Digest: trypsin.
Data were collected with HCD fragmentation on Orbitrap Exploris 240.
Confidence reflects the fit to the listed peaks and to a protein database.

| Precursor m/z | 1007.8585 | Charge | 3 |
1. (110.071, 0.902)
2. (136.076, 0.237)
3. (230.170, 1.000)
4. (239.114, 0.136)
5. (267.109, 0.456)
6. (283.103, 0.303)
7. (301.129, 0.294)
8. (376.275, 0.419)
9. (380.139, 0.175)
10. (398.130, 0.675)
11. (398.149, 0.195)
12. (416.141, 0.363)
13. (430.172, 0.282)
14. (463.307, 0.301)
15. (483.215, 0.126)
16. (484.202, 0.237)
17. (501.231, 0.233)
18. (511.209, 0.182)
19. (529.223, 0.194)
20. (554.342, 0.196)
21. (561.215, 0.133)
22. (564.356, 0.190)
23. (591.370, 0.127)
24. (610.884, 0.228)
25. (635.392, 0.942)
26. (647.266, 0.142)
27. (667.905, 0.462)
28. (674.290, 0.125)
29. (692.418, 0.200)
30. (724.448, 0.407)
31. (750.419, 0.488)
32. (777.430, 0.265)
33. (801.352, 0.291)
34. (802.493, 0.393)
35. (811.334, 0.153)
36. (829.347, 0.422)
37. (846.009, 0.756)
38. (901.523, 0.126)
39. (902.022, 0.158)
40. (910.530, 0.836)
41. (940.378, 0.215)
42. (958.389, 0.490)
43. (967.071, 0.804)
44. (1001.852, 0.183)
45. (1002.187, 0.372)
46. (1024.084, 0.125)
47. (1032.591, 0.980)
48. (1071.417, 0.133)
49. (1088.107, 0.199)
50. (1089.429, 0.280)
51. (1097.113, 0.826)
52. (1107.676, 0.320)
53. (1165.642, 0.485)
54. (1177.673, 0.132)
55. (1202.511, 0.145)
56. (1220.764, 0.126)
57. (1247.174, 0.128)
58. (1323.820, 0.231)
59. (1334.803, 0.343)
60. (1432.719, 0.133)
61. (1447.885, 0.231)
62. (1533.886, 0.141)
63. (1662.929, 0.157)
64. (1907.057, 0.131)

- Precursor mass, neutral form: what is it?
  3020.554 Da, i.e. (m/z − 1.00728) × 3.

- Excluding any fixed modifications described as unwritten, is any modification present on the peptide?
  Yes, the peptide has a TMT 6/10/11-plex tag on K18 and a TMT 6/10/11-plex tag on K23.

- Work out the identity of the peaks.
  110.07 Imm-H, 136.08 Imm-Y, 230.17 intact tag, 239.11 internal HE-CO, 267.11 internal HE, 283.10 b3-H2O, 301.13 internal YH, 376.28 y1, 380.14 internal HEM-H2O, 398.13 b4-H2O, 398.15 internal HEM, 416.14 b4, 430.17 internal YHE, 463.31 y2, 501.23 a5, 511.21 b5-H2O, 529.22 b5, 554.34 y6 2+, 561.22 internal YHEM, 564.36 y3, 610.88 y7 2+, 635.39 y4, 667.91 y8 2+, 724.45 y9 2+, 750.42 y5, 801.35 a7, 802.49 y11 2+, 811.33 b7-H2O, 829.35 b7, 846.01 y12 2+, 901.52 y13-H2O 2+, 902.02 y13-NH3 2+, 910.53 y13 2+, 940.38 b8-H2O, 958.39 b8, 967.07 y14 2+, 1001.85 parent-H2O 3+, 1002.19 parent-NH3 3+, 1024.08 y15-NH3 2+, 1032.59 y15 2+, 1071.42 b9-H2O, 1088.11 y16-H2O 2+, 1089.43 b9, 1097.11 y16 2+, 1107.68 y6, 1165.64 y17 2+, 1202.51 b10, 1220.76 y7, 1247.17 y18 2+, 1334.80 y8, 1447.89 y9

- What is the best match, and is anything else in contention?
  EGNDLYHEMIESGVINLK(tmt)DATSK(tmt)
Assignment confidence: 99%

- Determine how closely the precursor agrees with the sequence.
  The mass error is +0.2 ppm, as the calculated m/z is 1007.8583.

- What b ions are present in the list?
  b4, b5, b7, b8, b9 and b10.